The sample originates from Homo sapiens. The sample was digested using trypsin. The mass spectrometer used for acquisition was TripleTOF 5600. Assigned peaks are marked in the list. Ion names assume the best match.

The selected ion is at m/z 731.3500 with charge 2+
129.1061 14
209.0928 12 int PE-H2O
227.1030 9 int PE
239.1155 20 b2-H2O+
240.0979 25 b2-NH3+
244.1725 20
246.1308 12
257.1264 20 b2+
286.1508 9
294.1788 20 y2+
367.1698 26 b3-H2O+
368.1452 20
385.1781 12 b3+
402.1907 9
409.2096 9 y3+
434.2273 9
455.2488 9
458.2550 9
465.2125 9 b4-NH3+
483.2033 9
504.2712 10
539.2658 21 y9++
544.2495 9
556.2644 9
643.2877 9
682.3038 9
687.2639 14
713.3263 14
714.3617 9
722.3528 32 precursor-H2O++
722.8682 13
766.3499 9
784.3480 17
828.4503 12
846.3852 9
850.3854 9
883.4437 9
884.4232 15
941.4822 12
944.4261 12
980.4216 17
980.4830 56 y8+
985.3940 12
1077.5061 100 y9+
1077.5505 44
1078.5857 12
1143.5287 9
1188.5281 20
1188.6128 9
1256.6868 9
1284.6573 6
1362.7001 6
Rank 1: QQQPPPETFDFK
Reliability: 90%
Other contenders: none
Molecular formula: C67H96N16O21
Calculated mass: 1460.6936 Da
Bond coverage: 5 of 11
From protein: Dynactin subunit 1 (DCTN1, Q14203)
Taxon: Homo sapiens
Precursor neutral mass: 1460.685 Da